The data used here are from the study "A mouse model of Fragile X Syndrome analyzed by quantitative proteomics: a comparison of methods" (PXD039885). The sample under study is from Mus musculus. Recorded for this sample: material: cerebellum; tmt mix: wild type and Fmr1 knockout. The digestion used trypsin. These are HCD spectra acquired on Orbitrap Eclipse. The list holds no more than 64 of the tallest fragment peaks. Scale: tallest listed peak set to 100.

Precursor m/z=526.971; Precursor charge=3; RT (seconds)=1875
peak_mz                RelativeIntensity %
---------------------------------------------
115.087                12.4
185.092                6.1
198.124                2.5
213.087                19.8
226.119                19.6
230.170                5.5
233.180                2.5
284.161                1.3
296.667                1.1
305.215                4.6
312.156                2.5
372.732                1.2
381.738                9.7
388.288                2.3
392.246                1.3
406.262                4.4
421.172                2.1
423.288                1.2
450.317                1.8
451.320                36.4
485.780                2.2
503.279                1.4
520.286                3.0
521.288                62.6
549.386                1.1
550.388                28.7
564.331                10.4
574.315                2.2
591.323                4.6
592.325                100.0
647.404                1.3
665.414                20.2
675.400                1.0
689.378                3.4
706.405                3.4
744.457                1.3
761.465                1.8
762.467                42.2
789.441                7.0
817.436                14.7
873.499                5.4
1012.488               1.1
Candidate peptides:
#1 [TMTpro]-TDAPQPDVK[TMTpro], high
Modified residues: a TMTpro tag on the N-terminus and a TMTpro tag on K9; Molecular formula: C57[13C]14H117N13[15N]4O22; Matched intensity: 90%; Cleavages seen: 8 of 8; From protein: Calnexin (Canx, P35564); Protein's organism: Mus musculus; Neutral mass: 1577.891 Da
Fragment assignments: 592.325 b3; 521.288 b2; 762.467 y4; 451.320 y1; 550.388 y2; 665.414 y3; 213.087 int(PD); 226.119 int(PQ); 817.436 b5; 564.331 a3; 381.738 y4^2; 789.441 a5; 185.092 int(PD-CO); 873.499 y5-NH3; 305.215 tag ion; 406.262 b1; 689.378 b4; 312.156 int(PDV); 198.124 int(PQ-CO); 485.780 y6-NH3^2; 574.315 b3-H2O; 503.279 b2-H2O; 744.457 y4-H2O; 647.404 y3-H2O; 372.732 y4-H2O^2; 1012.488 b7-NH3